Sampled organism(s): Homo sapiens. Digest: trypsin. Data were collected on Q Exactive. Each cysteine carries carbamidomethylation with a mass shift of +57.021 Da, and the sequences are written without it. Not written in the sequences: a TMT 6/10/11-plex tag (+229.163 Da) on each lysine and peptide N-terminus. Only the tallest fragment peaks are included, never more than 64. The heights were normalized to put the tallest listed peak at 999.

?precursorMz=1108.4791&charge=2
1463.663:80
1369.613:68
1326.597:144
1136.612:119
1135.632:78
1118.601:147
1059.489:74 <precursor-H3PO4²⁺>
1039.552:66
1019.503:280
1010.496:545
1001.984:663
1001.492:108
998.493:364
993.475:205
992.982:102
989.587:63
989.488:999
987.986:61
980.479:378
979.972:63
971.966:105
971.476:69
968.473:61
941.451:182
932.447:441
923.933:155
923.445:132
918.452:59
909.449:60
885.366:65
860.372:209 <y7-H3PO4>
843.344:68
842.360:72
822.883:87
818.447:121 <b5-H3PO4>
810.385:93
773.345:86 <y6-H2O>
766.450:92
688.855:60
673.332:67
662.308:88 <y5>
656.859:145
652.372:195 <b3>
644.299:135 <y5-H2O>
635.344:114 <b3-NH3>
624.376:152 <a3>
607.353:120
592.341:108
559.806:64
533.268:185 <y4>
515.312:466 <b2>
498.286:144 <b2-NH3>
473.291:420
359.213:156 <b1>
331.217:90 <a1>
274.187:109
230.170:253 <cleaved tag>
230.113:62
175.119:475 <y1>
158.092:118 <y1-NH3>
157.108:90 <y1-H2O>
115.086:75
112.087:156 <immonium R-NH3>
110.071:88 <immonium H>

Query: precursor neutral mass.
2214.944 Da, the result of (m/z minus 1.00728) times 2.

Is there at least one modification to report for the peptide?
Reportable modification: yes; phosphorylation on S5 and phosphorylation on S8.

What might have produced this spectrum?
ERHPS[+79.9663]WRS[+79.9663]EETQER, fairly high

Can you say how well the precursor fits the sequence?
Against the calculated m/z of 1108.4779, the error is +1.1 ppm.

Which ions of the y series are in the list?
y1, y4 and y5.